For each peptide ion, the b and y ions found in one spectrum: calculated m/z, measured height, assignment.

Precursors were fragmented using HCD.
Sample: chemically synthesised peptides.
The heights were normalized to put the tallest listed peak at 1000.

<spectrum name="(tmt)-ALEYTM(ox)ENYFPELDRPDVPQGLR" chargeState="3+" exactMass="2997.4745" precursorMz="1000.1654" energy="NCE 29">
<peak_mz>175.119 301.207 414.291 519.296 543.334 570.336 633.352 669.404 706.397 746.399 807.445 881.484 958.487 1023.008 1037.585 1165.546 1197.566 1360.629 1507.698</peak_mz>
<I>182 273 182 545 273 182 136 1000 182 91 136 182 91 45 45 136 182 45 45</I>
<ion>"y(1)" "b(1)" "b(2)" "y(9) 2+" "b(3)" "y(5)" "y(11) 2+" "y(6)" "b(4)" "y(13) 2+" "b(5)" "y(8)" "y(16) 2+" "y(17) 2+" "y(9)" "b(17) 2+" "b(8)" "b(9)" "b(10)"</ion>
</spectrum>

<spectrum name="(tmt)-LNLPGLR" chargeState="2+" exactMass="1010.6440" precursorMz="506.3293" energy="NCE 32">
<peak_mz>175.119 288.203 343.254 345.224 442.277 457.297 555.361 570.381 669.404 724.456 837.540</peak_mz>
<I>1000 20 290 20 240 460 120 840 360 540 300</I>
<ion>"y(1)" "y(2)" "b(1)" "y(3)" "y(4)" "b(2)" "y(5)" "b(3)" "y(6)" "b(5)" "b(6)"</ion>
</spectrum>

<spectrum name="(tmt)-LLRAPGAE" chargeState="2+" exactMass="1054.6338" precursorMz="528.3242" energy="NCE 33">
<peak_mz>148.060 219.098 342.242 343.254 373.172 390.768 419.279 444.209 454.798 456.338 612.439 683.477 713.394</peak_mz>
<I>400 325 550 363 1000 50 200 312 737 150 188 88 450</I>
<ion>"y(1)" "y(2)" "b(4) 2+" "b(1)" "y(4)" "b(5) 2+" "b(6) 2+" "y(5)" "b(7) 2+" "b(2)" "b(3)" "b(4)" "y(7)"</ion>
</spectrum>

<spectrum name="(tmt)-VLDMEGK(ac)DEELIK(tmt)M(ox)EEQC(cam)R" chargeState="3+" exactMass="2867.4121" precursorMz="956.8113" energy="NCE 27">
<peak_mz>175.119 329.239 442.323 463.208 557.350 592.251 613.297 669.839 688.390 726.381 790.902 817.433 855.424 874.454 1001.053 1026.501 1044.560 1139.092 1156.542 1159.587 1203.613 1214.056 1270.598 1288.629</peak_mz>
<I>200 580 220 230 1000 230 120 100 110 290 230 250 900 100 320 280 180 160 580 340 220 170 330 110</I>
<ion>"y(1)" "b(1)" "b(2)" "y(3)" "b(3)" "y(4)" "y(7) 2+" "y(8) 2+" "b(4)" "y(9) 2+" "y(10) 2+" "b(5)" "y(11) 2+" "b(6)" "b(13) 2+" "y(14) 2+" "b(7)" "b(15) 2+" "y(16) 2+" "b(8)" "b(16) 2+" "y(17) 2+" "y(18) 2+" "b(9)"</ion>
</spectrum>

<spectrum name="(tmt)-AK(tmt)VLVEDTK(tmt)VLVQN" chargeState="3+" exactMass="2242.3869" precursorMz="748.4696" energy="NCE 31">
<peak_mz>133.061 261.119 301.207 329.736 360.188 379.270 435.812 473.272 485.347 549.868 572.340 607.381 657.905 836.534 886.068 929.598 942.610 992.145 1030.646 1056.174 1145.673 1274.715</peak_mz>
<I>267 500 67 100 200 300 833 67 567 400 67 933 167 467 533 67 900 1000 200 200 67 33</I>
<ion>"y(1)" "y(2)" "b(1)" "b(2) 2+" "y(3)" "b(3) 2+" "b(4) 2+" "y(4)" "b(5) 2+" "b(6) 2+" "y(5)" "b(7) 2+" "b(8) 2+" "b(9) 2+" "b(10) 2+" "y(6)" "b(11) 2+" "b(12) 2+" "y(7)" "b(13) 2+" "y(8)" "y(9)"</ion>
</spectrum>

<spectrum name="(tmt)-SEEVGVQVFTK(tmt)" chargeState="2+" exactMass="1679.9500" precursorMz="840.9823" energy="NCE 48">
<peak_mz>317.202 376.276 446.245 477.323 575.287 624.392 674.356 723.460 731.377 830.446 851.519 958.504 1007.609 1057.573</peak_mz>
<I>360 300 650 220 1000 160 280 50 710 210 30 140 20 20</I>
<ion>"b(1)" "y(1)" "b(2)" "y(2)" "b(3)" "y(3)" "b(4)" "y(4)" "b(5)" "b(6)" "y(5)" "b(7)" "y(7)" "b(8)"</ion>
</spectrum>

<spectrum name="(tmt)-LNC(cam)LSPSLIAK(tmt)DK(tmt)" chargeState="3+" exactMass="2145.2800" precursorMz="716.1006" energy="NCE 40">
<peak_mz>343.254 376.276 424.784 457.297 460.302 491.303 516.845 573.387 616.903 617.328 665.429 708.945 730.412 765.487 817.444 828.500 845.502 848.561 886.013 902.524 914.497 919.598 1001.529 1032.682 1114.613 1145.766 1227.697 1232.798 1298.734 1329.851 1416.883 1529.967</peak_mz>
<I>427 1000 73 329 171 268 146 61 24 500 390 232 463 110 622 85 61 207 219 98 12 427 244 219 195 61 134 98 61 317 146 24</I>
<ion>"b(1)" "y(1)" "y(3) 2+" "b(2)" "y(4) 2+" "y(2)" "y(5) 2+" "y(6) 2+" "y(7) 2+" "b(3)" "y(8) 2+" "y(9) 2+" "b(4)" "y(10) 2+" "b(5)" "b(11) 2+" "y(11) 2+" "y(3)" "b(12) 2+" "y(12) 2+" "b(6)" "y(4)" "b(7)" "y(5)" "b(8)" "y(6)" "b(9)" "y(7)" "b(10)" "y(8)" "y(9)" "y(10)"</ion>
</spectrum>

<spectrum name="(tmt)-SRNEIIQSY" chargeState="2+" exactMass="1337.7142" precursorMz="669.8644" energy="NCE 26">
<peak_mz>182.081 269.113 358.698 397.172 415.240 471.782 473.303 510.256 535.811 579.327 587.346 716.389 829.473 942.557 1070.616 1157.648</peak_mz>
<I>110 160 130 90 110 220 20 20 1000 640 10 80 110 250 160 20</I>
<ion>"y(1)" "y(2)" "b(4) 2+" "y(3)" "b(5) 2+" "b(6) 2+" "b(2)" "y(4)" "b(7) 2+" "b(8) 2+" "b(3)" "b(4)" "b(5)" "b(6)" "b(7)" "b(8)"</ion>
</spectrum>

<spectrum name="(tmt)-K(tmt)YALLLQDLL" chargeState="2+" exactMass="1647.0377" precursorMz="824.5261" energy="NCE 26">
<peak_mz>245.186 488.271 524.352 580.894 587.428 601.356 644.923 702.437 758.979 821.529 934.613 1047.697 1160.781 1288.839</peak_mz>
<I>20 30 100 160 20 20 260 1000 680 20 30 50 50 10</I>
<ion>"y(2)" "y(4)" "b(5) 2+" "b(6) 2+" "b(1)" "y(5)" "b(7) 2+" "b(8) 2+" "b(9) 2+" "b(3)" "b(4)" "b(5)" "b(6)" "b(7)"</ion>
</spectrum>

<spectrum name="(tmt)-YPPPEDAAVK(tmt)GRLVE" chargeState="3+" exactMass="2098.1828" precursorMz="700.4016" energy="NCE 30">
<peak_mz>148.060 247.129 393.234 465.800 490.286 515.335 550.853 573.336 586.372 643.885 756.933 763.935 805.459 813.434 853.986 928.461</peak_mz>
<I>10 20 1000 20 50 20 30 40 930 130 60 30 130 30 670 100</I>
<ion>"y(1)" "y(2)" "b(1)" "y(6) 2+" "b(2)" "y(7) 2+" "y(8) 2+" "y(5)" "y(9) 2+" "y(10) 2+" "y(12) 2+" "b(10) 2+" "y(13) 2+" "b(5)" "y(14) 2+" "b(6)"</ion>
</spectrum>

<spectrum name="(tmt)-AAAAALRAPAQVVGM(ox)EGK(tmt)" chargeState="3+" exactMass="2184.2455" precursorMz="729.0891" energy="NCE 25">
<peak_mz>301.207 355.191 372.244 376.276 383.702 427.774 433.236 433.297 443.282 463.293 514.319 547.338 562.340 585.356 611.367 630.845 660.901 666.363 698.440 709.375 710.435 738.946</peak_mz>
<I>652 65 348 522 43 587 87 913 348 413 196 130 435 326 674 109 935 87 239 283 1000 304</I>
<ion>"b(1)" "y(4) 2+" "b(2)" "y(1)" "y(5) 2+" "b(7) 2+" "y(6) 2+" "y(2)" "b(3)" "b(8) 2+" "b(4)" "b(10) 2+" "y(3)" "b(5)" "b(11) 2+" "y(10) 2+" "b(12) 2+" "y(11) 2+" "b(6)" "y(4)" "b(13) 2+" "b(14) 2+"</ion>
</spectrum>

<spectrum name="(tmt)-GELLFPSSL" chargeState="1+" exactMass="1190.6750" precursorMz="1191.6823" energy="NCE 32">
<peak_mz>287.192 403.219 416.234 529.318 550.287 642.402 789.471 886.524 973.556 1060.588</peak_mz>
<I>20 80 280 560 40 1000 590 10 20 20</I>
<ion>"b(1)" "y(4)" "b(2)" "b(3)" "y(5)" "b(4)" "b(5)" "b(6)" "b(7)" "b(8)"</ion>
</spectrum>

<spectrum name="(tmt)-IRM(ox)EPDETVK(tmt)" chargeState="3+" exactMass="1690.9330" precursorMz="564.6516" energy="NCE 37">
<peak_mz>238.176 250.181 288.700 323.699 343.254 376.276 388.220 459.261 475.344 494.260 499.355 558.781 576.392 609.305 658.840 705.434 775.433 820.461 917.514 987.513 1046.557 1316.672</peak_mz>
<I>36 182 18 55 73 1000 291 109 691 473 36 127 673 73 36 982 273 164 545 18 73 36</I>
<ion>"y(2) 2+" "b(2) 2+" "y(3) 2+" "b(3) 2+" "b(1)" "y(1)" "b(4) 2+" "y(6) 2+" "y(2)" "b(6) 2+" "b(2)" "b(7) 2+" "y(3)" "b(8) 2+" "b(9) 2+" "y(4)" "b(4)" "y(5)" "y(6)" "b(6)" "y(7)" "b(9)"</ion>
</spectrum>